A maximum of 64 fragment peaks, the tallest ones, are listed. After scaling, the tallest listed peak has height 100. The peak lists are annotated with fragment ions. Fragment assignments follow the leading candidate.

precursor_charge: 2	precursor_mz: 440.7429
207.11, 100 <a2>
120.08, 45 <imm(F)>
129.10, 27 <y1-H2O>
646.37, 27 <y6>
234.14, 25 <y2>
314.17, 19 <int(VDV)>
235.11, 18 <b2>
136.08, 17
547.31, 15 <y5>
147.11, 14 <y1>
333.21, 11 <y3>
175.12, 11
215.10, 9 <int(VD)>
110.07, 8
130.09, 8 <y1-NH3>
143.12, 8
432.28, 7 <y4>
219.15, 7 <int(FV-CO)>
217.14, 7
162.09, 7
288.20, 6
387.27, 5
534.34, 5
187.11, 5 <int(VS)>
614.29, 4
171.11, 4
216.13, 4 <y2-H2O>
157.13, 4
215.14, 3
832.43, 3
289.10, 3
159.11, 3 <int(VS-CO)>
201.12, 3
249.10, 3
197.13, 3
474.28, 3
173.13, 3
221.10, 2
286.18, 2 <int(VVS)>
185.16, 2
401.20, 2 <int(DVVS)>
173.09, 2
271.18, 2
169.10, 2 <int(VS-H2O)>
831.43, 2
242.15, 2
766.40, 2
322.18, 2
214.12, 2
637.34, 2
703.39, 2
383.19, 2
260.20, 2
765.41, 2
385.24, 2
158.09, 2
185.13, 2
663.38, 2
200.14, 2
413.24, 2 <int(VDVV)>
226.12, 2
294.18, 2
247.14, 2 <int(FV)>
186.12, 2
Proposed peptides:
* SFVDVVSK, confident, 99%
Formula: C40H65N9O13
Theoretical neutral mass: 879.4702 Da

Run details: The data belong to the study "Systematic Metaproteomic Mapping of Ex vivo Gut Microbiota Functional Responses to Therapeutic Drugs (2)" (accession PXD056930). The sample: organism: human gut metagenome; material: feces (ex vivo cultured gut microbiota). For digestion, trypsin was used. For these measurements the instrument was Orbitrap Exploris 480 and fragmentation was done by HCD.